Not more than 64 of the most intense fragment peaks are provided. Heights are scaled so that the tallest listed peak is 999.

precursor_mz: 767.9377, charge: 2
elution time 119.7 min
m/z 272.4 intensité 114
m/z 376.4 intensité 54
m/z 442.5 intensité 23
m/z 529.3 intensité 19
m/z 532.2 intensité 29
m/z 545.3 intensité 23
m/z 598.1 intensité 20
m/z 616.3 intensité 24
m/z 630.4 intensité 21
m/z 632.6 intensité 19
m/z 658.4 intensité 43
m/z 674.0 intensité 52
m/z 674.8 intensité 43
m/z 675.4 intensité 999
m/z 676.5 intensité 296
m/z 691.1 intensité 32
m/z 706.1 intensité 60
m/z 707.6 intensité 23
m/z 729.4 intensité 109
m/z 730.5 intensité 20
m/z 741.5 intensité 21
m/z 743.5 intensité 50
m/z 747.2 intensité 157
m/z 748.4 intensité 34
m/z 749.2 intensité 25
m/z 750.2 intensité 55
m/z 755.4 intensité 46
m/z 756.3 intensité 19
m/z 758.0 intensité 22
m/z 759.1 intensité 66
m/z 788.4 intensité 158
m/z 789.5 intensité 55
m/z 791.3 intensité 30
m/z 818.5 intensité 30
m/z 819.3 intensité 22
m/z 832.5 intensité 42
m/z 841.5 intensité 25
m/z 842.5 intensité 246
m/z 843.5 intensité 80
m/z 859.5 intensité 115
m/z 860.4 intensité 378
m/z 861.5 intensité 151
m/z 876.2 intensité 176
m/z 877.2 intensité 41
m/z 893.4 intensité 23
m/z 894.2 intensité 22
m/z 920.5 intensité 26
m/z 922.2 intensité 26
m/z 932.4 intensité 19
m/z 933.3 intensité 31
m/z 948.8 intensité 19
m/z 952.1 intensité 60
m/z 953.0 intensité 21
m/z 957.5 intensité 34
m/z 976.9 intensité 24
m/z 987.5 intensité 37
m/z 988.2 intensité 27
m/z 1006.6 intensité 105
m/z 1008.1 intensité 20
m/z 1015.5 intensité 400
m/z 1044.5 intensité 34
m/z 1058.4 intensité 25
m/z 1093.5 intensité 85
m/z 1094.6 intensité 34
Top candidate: VTAGISFAIPSDK[TMT6plex]
Certainty: near certain
Could also be: none
Mods: a TMT 6/10/11-plex tag on K13
Formula: C67[13C]4H116N15[15N]O21
Bond coverage: 9 of 12
Protein's organism: Mus musculus
Precursor neutral mass: 1533.861 Da
Peak assignments: b3 = 272.4, y1 = 376.4, b5 = 442.5, b6 = 529.3, y4 = 675.4, b8-H2O = 729.4, b8-H2O M+1 = 730.5, b8 = 747.2, b8 M+1 = 748.4, y5 = 788.4, y5 M+1 = 789.5, y6-H2O = 841.5, b9-H2O or y6-NH3 = 842.5, y6 = 859.5, b9 = 860.4, b9 M+1 = 861.5, b10 = 957.5, y7 = 1006.6, b11 = 1044.5, y8 = 1093.5, y8 M+1 = 1094.6

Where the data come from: The origin of the sample is Mus musculus. Experimental condition: strain: C2C12; material: myoblast cells; treatment: APEX-galectin-1 proximity labeling; extract: streptavidin enrichment of biotinylated proteins. enzyme=trypsin. The instrument was Orbitrap Fusion, and the fragmentation method was CID. MS2 resolution: low (0.5 m/z tolerance).